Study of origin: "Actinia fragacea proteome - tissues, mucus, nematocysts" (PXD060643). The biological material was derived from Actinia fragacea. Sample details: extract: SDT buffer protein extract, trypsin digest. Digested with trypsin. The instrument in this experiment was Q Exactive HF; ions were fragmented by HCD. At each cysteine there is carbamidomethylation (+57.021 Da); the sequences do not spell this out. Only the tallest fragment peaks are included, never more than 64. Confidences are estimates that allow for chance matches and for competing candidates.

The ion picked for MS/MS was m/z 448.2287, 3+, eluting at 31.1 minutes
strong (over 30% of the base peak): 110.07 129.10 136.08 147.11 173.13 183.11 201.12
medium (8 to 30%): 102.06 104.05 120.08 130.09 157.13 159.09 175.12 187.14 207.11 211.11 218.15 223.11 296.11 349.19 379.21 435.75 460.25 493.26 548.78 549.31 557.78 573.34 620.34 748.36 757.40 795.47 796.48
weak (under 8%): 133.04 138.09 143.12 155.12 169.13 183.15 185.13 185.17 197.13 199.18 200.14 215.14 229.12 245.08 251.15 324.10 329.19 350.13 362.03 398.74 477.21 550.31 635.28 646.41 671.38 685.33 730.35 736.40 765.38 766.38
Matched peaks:
- y1 +K, 147.11
- y2 +A, 218.15
- y3 +M, 349.19
- y6 +ASL, 620.34
- y7 +H, 757.40
- y7 2+, 379.21
- y8 2+ +L, 435.75
- y9 2+ +D, 493.26
- y10 2+ +E, 557.78
- b2 +EV, 229.12
- y1-H2O, 129.10
- y1-NH3, 130.09
- y2-H2O, 200.14
- y10-H2O 2+, 548.78
- b2-H2O, 211.11
- a1, 102.06
- a2, 201.12
- imm M, 104.05
- imm H, 110.07
Best candidate: EVEDLHASLMAK
Estimated confidence: 99%
Chemical formula: C57H95N15O20S | Theoretical neutral mass: 1341.6599 Da | Precursor mass error: +3.3 ppm | Bonds covered: 8 of 11 | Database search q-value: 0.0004 | Measured neutral mass: 1341.664 Da